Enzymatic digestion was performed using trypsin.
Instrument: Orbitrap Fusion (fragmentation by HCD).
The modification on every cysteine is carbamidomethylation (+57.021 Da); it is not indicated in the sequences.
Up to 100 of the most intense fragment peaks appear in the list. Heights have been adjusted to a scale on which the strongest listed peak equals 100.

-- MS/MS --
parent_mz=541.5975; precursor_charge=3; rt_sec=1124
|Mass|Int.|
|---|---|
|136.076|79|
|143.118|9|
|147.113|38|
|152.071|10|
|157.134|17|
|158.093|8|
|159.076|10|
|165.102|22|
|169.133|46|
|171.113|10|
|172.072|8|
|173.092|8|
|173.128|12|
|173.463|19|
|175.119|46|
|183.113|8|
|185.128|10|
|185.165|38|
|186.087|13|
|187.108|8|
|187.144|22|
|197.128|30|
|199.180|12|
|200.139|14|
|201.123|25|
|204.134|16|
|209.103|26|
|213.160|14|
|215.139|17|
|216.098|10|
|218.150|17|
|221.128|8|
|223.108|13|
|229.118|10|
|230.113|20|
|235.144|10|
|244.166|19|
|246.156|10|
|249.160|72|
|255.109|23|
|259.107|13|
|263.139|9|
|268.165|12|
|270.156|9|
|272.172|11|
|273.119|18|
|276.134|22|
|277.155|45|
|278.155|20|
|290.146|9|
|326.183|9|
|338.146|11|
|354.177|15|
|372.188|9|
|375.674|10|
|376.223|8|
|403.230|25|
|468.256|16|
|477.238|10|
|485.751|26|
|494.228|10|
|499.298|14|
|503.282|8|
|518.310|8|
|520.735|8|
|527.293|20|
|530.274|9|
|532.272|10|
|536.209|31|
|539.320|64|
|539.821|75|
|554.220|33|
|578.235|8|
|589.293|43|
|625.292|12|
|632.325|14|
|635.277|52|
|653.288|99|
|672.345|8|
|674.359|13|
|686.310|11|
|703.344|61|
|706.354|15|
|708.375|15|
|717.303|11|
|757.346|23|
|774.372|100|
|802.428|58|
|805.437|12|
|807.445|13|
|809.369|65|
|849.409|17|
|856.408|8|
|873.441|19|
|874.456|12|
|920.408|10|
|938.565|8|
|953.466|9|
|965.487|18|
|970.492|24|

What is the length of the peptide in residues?
15 amino acid residues.

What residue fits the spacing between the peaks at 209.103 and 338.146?
The distance between the peaks is 129.043, which fits the residue mass of glutamate (E), 129.043.

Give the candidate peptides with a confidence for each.
AHEDTVPVANGEIDR - 99%

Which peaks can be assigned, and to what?
175.12,y1 +R
290.15,y2 +D
403.23,y3 +I
532.27,y4 +E
589.29,y5 +G
774.37,y7 +AN
873.44,y8 +V
970.49,y9 +P
485.75,y9²⁺
209.10,b2 +AH
338.15,b3 +E
554.22,b5 +DT
653.29,b6 +V
375.67,b7²⁺ +P
849.41,b8 +V
158.09,y1-NH3
273.12,y2-NH3
686.31,y6-NH3
757.35,y7-NH3
856.41,y8-NH3
953.47,y9-NH3
477.24,y9-NH3²⁺
536.21,b5-H2O
635.28,b6-H2O
625.29,a6
268.17,int(PVA)